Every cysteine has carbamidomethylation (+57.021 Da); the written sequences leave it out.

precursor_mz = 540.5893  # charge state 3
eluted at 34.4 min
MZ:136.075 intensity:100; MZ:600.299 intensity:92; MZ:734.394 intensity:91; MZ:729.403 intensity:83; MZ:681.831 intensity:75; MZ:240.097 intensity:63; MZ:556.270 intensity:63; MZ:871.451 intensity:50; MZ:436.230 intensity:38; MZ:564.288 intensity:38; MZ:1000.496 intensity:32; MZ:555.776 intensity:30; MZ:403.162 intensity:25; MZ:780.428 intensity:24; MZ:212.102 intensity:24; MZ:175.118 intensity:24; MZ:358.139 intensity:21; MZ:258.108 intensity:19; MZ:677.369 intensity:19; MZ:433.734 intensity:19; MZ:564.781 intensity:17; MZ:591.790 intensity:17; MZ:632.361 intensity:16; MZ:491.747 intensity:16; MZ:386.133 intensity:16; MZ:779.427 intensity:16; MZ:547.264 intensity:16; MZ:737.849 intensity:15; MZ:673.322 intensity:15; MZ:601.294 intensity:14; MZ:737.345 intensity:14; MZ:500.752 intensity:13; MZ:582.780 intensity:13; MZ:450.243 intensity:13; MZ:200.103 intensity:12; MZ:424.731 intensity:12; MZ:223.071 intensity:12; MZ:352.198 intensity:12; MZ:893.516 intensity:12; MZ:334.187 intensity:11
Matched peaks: 175.12 y1, 450.24 y3, 564.29 y4, 677.37 y5, 734.39 y6, 871.45 y7, 436.23 y7^2, 1000.50 y8, 500.75 y8^2, 564.78 y9^2, 600.30 y10^2, 681.83 y11^2, 258.11 b2, 547.26 y4-NH3, 491.75 y8-H2O^2, 555.78 y9-H2O^2, 556.27 y9-NH3^2, 591.79 y10-NH3^2, 673.32 y11-NH3^2, 737.35 y12-NH3^2, 240.10 b2-H2O, 403.16 b3-H2O, 200.10 internal AQ, 136.08 imm. Y, 737.85 y12-NH3^2 iso1
Plausible peptides:
1) EQYAQEHGLNFQR	0.99
Modifications: none; Formula: C70H102N22O23; Calculated mass: 1618.7488 Da; Precursor error: -1.7 ppm; Cleavages seen: 10 of 12; Organism: Homo sapiens; Measured neutral mass: 1618.746 Da

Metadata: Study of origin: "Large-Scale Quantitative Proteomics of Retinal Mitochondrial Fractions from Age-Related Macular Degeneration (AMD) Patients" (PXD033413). Sample origin: Homo sapiens. Sample details: material: retinal pigment epithelium, organelle-enriched fraction; clinical group: no AMD (Minnesota Grading System stage 1). The digesting enzyme was trypsin. MS/MS acquired on Orbitrap Fusion Lumos.